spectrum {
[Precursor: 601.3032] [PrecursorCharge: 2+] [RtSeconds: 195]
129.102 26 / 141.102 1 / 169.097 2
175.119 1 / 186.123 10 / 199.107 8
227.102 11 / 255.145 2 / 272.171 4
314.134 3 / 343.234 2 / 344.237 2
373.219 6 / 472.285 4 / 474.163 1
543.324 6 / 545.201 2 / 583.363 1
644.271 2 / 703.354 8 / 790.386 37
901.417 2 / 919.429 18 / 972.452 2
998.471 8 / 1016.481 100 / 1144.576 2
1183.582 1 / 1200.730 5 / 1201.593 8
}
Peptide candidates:
#1 GKPESC[Carbamidomethyl]AVTPR (99%)
Mods: carbamidomethylation on C6 | Precursor error: -0.2 ppm | Bonds covered: 10 of 10 | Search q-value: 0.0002 | Neutral mass: 1200.592 Da | Order not shown by the fragments: none
Peak annotations: 175.119 y1, 272.171 y2, 373.219 y3, 472.285 y4, 543.324 y5, 703.354 y6, 790.386 y7, 919.429 y8, 1016.481 y9, 1144.576 y10, 186.123 b2, 255.145 y2-NH3, 901.417 y8-H2O, 998.471 y9-H2O, 169.097 b2-NH3, 1201.593 p, 199.107 int TP, 227.102 int PE, 314.134 int PES, 474.163 int PESC[Carbamidomethyl], 545.201 int PESC[Carbamidomethyl]A, 644.271 int PESC[Carbamidomethyl]AV

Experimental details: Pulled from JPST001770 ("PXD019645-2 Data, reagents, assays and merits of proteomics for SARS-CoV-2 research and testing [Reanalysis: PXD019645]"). The proteins had been digested by trypsin. Which instrument? Orbitrap Fusion Lumos.